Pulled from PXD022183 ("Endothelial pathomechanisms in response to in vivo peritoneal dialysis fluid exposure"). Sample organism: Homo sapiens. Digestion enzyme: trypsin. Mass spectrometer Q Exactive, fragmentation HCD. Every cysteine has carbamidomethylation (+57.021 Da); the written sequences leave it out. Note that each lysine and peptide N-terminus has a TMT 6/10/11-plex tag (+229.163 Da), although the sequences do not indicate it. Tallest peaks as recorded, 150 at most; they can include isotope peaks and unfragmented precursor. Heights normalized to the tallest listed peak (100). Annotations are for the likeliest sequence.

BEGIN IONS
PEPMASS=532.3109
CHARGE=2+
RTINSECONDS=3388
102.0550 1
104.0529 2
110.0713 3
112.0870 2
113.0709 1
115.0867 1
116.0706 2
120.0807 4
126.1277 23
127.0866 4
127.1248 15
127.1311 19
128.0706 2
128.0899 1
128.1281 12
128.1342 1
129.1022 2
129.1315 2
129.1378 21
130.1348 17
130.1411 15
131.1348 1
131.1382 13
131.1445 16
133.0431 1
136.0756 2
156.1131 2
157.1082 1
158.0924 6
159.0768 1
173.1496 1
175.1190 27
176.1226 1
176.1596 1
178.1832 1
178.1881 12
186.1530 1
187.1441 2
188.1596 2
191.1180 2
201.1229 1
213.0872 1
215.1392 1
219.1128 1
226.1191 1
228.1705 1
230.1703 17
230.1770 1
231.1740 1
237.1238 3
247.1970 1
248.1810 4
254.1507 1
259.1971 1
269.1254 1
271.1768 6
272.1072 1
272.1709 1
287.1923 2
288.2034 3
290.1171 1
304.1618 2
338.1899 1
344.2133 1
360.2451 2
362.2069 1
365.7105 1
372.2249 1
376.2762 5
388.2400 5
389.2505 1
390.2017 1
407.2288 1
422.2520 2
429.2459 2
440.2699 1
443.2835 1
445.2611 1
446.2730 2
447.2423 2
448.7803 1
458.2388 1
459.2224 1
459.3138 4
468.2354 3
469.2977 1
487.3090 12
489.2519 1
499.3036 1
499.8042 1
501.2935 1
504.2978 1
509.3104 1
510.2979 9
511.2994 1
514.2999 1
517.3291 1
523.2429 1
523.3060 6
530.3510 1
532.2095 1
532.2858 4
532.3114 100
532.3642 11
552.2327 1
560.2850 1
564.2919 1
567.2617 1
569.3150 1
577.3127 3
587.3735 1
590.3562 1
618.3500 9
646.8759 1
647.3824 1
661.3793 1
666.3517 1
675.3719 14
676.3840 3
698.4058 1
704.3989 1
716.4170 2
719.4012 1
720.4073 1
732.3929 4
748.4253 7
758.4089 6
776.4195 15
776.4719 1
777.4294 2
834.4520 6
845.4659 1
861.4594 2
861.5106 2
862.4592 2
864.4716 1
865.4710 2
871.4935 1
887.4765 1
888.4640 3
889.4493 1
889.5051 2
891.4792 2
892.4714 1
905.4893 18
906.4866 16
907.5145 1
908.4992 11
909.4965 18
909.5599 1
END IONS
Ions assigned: 104.0529 is immonium M, 112.0870 is immonium R-NH3, 126.1277 is tag reporter, 127.1248 is tag reporter, 127.1311 is tag reporter, 128.1281 is tag reporter, 128.1342 is tag reporter, 129.1315 is tag reporter, 129.1378 is tag reporter, 130.1348 is tag reporter, 130.1411 is tag reporter, 131.1348 is tag reporter, 131.1382 is tag reporter, 131.1445 is tag reporter, 157.1082 is y1-H2O, 158.0924 is y1-NH3, 175.1190 is y1, 176.1226 is y1 M+1, 230.1703 is whole tag, 231.1740 is whole tag M+1, 259.1971 is a1, 271.1768 is y2-NH3, 272.1072 is internal MGT-H2O, 287.1923 is b1, 288.2034 is y2, 290.1171 is internal MGT, 360.2451 is a2, 372.2249 is y3-NH3, 388.2400 is b2, 389.2505 is y3, 429.2459 is y4-NH3, 446.2730 is y4, 459.3138 is a3, 469.2977 is b3-H2O, 487.3090 is b3, 523.3060 is p-H2O^2, 532.3114 is p^2, 560.2850 is y5-NH3, 577.3127 is y5, 590.3562 is a4, 618.3500 is b4, 675.3719 is b5, 676.3840 is y6, 748.4253 is a6, 758.4089 is b6-H2O, 776.4195 is b6, 777.4294 is b6 M+1, 861.5106 is a7, 871.4935 is b7-H2O, 889.5051 is b7
Peptide matches:
  GTVMGTLR (almost certain)
Mods: only the fixed ones | Calculated monoisotopic mass: 1062.6059 Da | Precursor error: +1.3 ppm | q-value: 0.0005 | Organism: Homo sapiens | Precursor neutral mass: 1062.607 Da | Residues the ladder does not order: none